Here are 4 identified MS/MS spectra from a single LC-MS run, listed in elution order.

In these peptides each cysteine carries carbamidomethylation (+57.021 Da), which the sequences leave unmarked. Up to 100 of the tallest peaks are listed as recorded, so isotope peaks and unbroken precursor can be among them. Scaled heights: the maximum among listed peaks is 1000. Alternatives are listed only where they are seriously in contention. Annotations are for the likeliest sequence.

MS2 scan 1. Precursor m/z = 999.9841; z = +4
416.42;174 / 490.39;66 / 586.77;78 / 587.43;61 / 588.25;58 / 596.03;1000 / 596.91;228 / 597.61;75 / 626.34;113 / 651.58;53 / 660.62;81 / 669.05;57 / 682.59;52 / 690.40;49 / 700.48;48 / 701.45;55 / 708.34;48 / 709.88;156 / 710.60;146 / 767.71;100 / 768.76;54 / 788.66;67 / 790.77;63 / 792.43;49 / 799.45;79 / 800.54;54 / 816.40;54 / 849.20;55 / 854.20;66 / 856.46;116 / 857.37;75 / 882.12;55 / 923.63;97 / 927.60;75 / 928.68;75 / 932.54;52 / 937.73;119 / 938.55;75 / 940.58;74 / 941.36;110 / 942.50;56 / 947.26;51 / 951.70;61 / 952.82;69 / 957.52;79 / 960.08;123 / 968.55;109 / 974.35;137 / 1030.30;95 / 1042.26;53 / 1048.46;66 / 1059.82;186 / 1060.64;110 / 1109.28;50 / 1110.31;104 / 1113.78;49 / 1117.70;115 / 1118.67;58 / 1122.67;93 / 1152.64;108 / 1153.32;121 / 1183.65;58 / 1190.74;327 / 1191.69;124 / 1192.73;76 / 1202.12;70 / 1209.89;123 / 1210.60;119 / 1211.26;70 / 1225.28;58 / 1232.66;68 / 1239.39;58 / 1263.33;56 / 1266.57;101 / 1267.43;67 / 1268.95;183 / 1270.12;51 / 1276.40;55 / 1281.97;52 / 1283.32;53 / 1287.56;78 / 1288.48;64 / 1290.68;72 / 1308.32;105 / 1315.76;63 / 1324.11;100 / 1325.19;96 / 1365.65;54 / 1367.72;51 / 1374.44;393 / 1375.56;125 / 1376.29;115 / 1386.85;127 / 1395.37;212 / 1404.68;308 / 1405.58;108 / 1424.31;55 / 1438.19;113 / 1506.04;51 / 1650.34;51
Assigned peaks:
* 596.03 = y10^2
* 709.88 = y12^2
* 767.71 = y13^2
* 799.45 = y7-NH3
* 856.46 = b8
* 857.37 = b8 13C
* 1059.82 = y19^2
* 1122.67 = b10
* 1152.64 = y21^2
* 1190.74 = y10
* 1191.69 = y10 13C
* 1209.89 = y22^2
* 1266.57 = y23^2
* 1324.11 = y24^2
* 1374.44 = y25^2
* 1395.37 = b26-H2O^2
* 1438.19 = y26^2
Call: HGGYKPTDEHKTDLNADNLQGGDDLDPNYVLSSRVR, probability 0.90
Formula: C169H262N52O61 | Bond coverage: 11 of 35 | Taxon: Gallus gallus | Observed mass: 3995.907 Da

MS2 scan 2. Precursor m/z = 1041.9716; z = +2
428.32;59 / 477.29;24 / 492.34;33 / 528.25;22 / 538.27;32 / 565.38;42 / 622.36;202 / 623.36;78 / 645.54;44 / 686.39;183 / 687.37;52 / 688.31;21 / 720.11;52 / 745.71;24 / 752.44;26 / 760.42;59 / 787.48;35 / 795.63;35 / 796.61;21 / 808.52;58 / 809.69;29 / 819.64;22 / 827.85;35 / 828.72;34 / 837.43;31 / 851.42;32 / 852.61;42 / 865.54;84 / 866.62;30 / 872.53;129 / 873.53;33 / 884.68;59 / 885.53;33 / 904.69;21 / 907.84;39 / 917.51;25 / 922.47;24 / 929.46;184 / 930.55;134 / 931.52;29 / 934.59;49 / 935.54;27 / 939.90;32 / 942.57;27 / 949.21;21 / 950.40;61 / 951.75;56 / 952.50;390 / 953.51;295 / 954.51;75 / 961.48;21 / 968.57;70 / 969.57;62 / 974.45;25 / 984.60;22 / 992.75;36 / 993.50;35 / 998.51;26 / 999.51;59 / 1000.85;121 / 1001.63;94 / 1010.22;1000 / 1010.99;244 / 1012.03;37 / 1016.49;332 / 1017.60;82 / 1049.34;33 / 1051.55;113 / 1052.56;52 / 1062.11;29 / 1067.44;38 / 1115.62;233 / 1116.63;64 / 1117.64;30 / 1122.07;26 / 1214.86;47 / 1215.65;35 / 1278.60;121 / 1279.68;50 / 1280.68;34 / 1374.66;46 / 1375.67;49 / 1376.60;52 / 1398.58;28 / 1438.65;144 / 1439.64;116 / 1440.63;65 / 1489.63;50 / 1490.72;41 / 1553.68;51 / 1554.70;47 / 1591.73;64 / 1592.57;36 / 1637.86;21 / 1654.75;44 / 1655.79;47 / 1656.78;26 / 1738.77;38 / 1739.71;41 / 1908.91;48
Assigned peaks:
* 492.34 = y4
* 686.39 = y6
* 687.37 = y6 13C
* 827.85 = y14^2
* 872.53 = y7
* 873.53 = y7 13C
* 929.46 = y8
* 930.55 = y8 13C
* 950.40 = b8-H2O
* 968.57 = b8
* 998.51 = y9-H2O
* 999.51 = y9-NH3
* 1016.49 = y9
* 1017.60 = y9 13C
* 1067.44 = b9
* 1115.62 = y10
* 1116.63 = y10 13C
* 1278.60 = y11
* 1279.68 = y11 13C
* 1438.65 = y12
* 1439.64 = y12 13C
* 1553.68 = y13
* 1554.70 = y13 13C
* 1591.73 = b14
* 1592.57 = b14 13C
* 1654.75 = y14
* 1655.79 = y14 13C
* 1738.77 = b15
* 1739.71 = b15 13C
* 1908.91 = b17
Call: VSELTDCYVSGWGHM[+15.9949]GLR, probability 0.99
Formula: C89H135N25O29S2 | Bond coverage: 12 of 17 | Taxon: Gallus gallus | Observed mass: 2081.929 Da

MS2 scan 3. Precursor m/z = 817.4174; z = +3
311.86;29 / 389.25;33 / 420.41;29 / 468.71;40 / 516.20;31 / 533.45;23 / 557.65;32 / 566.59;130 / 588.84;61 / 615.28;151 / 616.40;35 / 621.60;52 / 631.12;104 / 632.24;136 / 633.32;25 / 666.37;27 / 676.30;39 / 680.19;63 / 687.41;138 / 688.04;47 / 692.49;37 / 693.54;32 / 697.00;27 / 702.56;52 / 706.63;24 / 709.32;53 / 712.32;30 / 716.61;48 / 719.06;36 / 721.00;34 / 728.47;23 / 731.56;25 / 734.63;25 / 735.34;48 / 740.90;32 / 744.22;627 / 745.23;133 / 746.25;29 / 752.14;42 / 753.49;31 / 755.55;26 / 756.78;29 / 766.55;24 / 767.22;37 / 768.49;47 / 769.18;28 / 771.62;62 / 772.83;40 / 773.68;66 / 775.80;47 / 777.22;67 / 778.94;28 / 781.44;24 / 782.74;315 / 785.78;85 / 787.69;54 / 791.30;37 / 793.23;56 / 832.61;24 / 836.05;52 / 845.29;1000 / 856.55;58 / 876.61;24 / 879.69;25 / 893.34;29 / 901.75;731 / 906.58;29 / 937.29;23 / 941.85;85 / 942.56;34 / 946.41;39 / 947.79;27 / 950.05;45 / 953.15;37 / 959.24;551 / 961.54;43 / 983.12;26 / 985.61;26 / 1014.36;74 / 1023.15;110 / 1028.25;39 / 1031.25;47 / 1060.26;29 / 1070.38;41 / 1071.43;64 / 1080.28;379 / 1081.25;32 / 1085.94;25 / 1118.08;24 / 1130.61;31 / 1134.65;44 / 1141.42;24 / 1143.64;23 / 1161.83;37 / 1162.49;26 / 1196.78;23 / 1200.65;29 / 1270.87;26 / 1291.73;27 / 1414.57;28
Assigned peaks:
* 566.59 = y9^2
* 632.24 = b5-NH3
* 633.32 = b5-NH3 13C
* 687.41 = y11^2
* 744.22 = y12^2
* 845.29 = y14^2
* 901.75 = y15^2
* 959.24 = y16^2
* 1023.15 = y17^2
* 1080.28 = y18^2
Call: QYNQDISDLNQPVLISQYRR, probability 0.99
Formula: C106H168N32O35 | Bond coverage: 8 of 19 | Taxon: Gallus gallus | Observed mass: 2449.230 Da

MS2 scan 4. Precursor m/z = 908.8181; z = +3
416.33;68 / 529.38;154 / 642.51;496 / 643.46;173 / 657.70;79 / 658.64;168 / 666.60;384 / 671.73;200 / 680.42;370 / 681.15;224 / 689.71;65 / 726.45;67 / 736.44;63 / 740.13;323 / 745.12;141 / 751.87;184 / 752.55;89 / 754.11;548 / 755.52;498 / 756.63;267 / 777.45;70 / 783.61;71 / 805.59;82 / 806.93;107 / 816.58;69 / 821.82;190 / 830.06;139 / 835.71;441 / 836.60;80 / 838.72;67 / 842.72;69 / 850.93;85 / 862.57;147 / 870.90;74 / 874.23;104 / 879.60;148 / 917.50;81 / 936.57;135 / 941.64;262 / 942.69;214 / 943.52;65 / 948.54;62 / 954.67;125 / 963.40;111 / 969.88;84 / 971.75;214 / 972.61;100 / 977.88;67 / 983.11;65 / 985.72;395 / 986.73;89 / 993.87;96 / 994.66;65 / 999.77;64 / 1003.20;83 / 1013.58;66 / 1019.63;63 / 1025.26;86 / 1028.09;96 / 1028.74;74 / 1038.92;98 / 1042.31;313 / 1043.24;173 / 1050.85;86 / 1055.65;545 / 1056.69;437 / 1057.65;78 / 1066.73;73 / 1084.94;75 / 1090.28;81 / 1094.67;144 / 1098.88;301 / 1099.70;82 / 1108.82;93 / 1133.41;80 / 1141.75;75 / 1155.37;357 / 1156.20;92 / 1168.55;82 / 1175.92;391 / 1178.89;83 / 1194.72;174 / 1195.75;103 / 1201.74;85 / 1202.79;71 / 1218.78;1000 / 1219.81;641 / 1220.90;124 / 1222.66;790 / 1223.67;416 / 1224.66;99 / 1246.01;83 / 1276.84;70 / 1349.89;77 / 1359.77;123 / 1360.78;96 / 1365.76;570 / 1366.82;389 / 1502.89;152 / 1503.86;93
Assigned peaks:
* 416.33 = y3
* 529.38 = y4
* 642.51 = y5
* 643.46 = y5 13C
* 680.42 = b12^2
* 745.12 = b13-H2O^2
* 751.87 = y11^2 or y18^3
* 754.11 = b13^2
* 755.52 = y6
* 756.63 = y6 13C
* 777.45 = a7
* 805.59 = b7
* 835.71 = b14^2
* 941.64 = y7
* 985.72 = b16^2
* 1042.31 = y16^2 or b17^2
* 1055.65 = y8
* 1056.69 = y8 13C
* 1094.67 = b10
* 1098.88 = y17^2 or b18^2
* 1155.37 = b19^2
* 1175.92 = y19^2
* 1201.74 = y9-NH3
* 1202.79 = y9-NH3 13C
* 1218.78 = y9
* 1219.81 = y9 13C
* 1222.66 = b11
* 1223.67 = b11 13C
* 1359.77 = b12
* 1360.78 = b12 13C
* 1365.76 = y10
* 1366.82 = y10 13C
* 1502.89 = y11
* 1503.86 = y11 13C
Call: AFRPGIYTSTQHFYNWILLQLR, probability 0.99
Formula: C130H190N34O31 | Bond coverage: 12 of 21 | Observed mass: 2723.432 Da

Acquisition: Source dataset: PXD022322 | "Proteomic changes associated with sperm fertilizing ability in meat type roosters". Sample species: Gallus gallus. Experimental condition: material: spermatozoa. Digestion: trypsin. The experiment used LTQ Orbitrap Velos as its mass spectrometer. The fragment scans are low resolution (about ±0.5 m/z).